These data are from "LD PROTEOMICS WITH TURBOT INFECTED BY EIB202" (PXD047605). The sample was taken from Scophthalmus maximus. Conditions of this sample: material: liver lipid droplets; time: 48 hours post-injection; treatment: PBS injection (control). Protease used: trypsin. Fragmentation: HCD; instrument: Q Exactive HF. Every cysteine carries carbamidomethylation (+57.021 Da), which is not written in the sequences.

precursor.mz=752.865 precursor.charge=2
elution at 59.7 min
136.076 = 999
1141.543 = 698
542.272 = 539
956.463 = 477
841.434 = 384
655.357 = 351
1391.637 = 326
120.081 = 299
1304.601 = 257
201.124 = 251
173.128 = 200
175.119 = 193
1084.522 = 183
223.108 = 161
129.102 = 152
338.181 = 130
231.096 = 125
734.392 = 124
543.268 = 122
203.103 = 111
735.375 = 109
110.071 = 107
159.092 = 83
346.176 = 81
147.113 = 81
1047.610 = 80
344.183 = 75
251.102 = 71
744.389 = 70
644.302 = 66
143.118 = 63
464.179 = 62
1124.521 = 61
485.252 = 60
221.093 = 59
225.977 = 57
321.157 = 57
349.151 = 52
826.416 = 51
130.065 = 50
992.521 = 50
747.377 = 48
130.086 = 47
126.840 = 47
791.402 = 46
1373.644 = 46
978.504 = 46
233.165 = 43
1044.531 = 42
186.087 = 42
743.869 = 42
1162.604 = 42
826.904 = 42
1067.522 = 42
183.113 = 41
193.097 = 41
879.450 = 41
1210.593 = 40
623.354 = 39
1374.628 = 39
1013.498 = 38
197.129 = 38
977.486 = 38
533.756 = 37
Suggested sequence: ISYGQDWLGFYR (prob. 99%)
Formula: C72H97N17O19
Monoisotopic mass: 1503.7147 Da
Share of listed intensity explained: 73%
Cleavages seen: 11 of 11
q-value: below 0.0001
Observed mass: 1503.715 Da
Order taken from the database: none
What each peak is: 120.081 imm(F), 136.076 imm(Y), 159.092 imm(W), 173.128 a2, 175.119 y1, 183.113 b2-H2O, 186.087 int. GQ, 193.097 int. YG-CO, 201.124 b2, 221.093 int. YG, 223.108 int. SY-CO, 251.102 int. SY, 321.157 y2-NH3, 338.181 y2, 346.176 b3-H2O, 349.151 int. YGQ, 464.179 int. YGQD, 485.252 y3, 533.756 y8-H2O++, 542.272 y4, 655.357 y5, 841.434 y6, 956.463 y7, 1084.522 y8, 1124.521 y9-NH3, 1141.543 y9, 1304.601 y10, 1391.637 y11